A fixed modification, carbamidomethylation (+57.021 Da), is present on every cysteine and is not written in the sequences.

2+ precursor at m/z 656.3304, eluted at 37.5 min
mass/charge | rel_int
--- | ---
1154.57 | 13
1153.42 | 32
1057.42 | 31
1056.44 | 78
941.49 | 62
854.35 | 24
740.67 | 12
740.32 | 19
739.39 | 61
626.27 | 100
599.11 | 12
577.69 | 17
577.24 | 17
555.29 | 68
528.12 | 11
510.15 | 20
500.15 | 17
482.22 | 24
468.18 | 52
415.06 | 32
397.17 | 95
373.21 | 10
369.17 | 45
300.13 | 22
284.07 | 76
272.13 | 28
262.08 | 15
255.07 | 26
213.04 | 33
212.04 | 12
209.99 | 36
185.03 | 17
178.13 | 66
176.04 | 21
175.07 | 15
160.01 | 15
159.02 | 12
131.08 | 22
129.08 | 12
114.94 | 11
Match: SAPDSDLASPVPR, very high
PTMs: none
Share of listed intensity explained: 51%
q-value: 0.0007
Order not fixed by the main ion series: S1-A2, P10-V11
Annotation: y1+ (175.07); y2+ (272.13); y4+ (468.18); y5+ (555.29); y6+ (626.27); y7+ (739.39); y8+ (854.35); y9+ (941.49); y10+ (1056.44); y11+ (1153.42); y11++ (577.24); b2+ (159.02); y2-NH3+ (255.07); a2+ (131.08); y7+ isotope (740.32); y10+ isotope (1057.42); y11+ isotope (1154.57)

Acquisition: For digestion, trypsin was used. Acquired with HCD fragmentation. Expect fragment mass errors of up to 0.5 m/z.